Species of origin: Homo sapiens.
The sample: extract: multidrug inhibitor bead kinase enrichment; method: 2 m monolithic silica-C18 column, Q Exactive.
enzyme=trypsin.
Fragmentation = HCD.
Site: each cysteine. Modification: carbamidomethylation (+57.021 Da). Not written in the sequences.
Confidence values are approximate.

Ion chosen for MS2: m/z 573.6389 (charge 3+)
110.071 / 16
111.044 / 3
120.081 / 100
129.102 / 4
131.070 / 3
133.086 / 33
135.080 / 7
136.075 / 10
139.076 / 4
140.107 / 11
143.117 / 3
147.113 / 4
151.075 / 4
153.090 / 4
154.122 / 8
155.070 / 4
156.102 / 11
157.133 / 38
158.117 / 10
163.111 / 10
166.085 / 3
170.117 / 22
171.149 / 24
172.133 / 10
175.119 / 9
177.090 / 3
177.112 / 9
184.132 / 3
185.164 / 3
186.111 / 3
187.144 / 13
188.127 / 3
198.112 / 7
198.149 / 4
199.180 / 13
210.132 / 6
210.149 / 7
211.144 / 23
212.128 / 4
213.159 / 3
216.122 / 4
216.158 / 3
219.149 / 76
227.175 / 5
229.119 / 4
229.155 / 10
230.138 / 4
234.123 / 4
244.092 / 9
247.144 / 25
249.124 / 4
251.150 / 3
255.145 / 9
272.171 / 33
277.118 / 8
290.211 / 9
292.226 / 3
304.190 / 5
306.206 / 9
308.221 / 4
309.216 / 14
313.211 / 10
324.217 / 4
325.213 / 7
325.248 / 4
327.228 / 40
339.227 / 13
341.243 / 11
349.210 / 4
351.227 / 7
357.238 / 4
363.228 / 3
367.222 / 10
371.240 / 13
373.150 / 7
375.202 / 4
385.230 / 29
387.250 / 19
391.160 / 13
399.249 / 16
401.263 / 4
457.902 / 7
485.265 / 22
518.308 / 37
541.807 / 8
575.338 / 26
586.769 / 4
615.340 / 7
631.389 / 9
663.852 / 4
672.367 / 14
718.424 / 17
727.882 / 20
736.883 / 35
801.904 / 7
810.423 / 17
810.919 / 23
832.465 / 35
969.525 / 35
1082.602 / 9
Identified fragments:
- 110.071: Imm-H
- 120.081: Imm-F
- 175.119: y1
- 219.149: a2
- 244.092: internal EN
- 247.144: b2
- 249.124: internal FE-CO
- 251.150: internal LH
- 255.145: y2-NH3
- 272.171: y2
- 277.118: internal FE
- 371.240: y3
- 373.150: internal FEN-H2O
- 375.202: internal NFL
- 391.160: internal FEN
- 485.265: y8 2+
- 518.308: y4
- 541.807: y9 2+
- 615.340: y10 2+
- 631.389: y5
- 663.852: y11-NH3 2+
- 672.367: y11 2+
- 718.424: y6
- 727.882: y12-H2O 2+
- 736.883: y12 2+
- 801.904: y13-NH3 2+
- 810.423: y13 2+
- 810.919: y13 2+ M+1
- 832.465: y7
- 969.525: y8
- 1082.602: y9
Assignment: VFENFLHNSIFVPR (secure, 99%)
Mods: none
Elemental formula: C82H119N21O20
Error: +0.5 ppm
Intensity explained: 50%
Cleavages seen: 13 of 13
Protein's organism: Homo sapiens
Residues whose order the peaks leave open: none